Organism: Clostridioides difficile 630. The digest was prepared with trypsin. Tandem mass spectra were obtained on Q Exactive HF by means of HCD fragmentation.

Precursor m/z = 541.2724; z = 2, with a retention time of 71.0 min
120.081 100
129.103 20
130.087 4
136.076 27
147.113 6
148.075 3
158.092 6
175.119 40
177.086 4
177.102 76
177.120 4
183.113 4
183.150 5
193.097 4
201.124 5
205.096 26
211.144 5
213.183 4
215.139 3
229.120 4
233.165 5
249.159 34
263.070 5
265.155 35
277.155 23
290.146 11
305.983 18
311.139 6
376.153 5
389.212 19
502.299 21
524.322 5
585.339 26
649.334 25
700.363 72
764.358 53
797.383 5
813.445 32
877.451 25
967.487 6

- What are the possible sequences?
  GFIDM(ox)IVDR, 0.99

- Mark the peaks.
  F immonium = 120.081 | y1-17 = 158.092 | y1 = 175.119 | a2 = 177.102 | int(ID-28) = 201.124 | b2 = 205.096 | int(ID) = 229.120 | int(DM(ox)) = 263.070 | y2 = 290.146 | int(IDM(ox)) = 376.153 | y3 = 389.212 | y4 = 502.299 | y5-64 = 585.339 | y5 = 649.334 | y6-64 = 700.363 | y6 = 764.358 | y7-64 = 813.445 | y7 = 877.451

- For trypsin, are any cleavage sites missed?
  No.

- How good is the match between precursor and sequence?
  The error is +2.6 ppm relative to the theoretical m/z of 541.2710.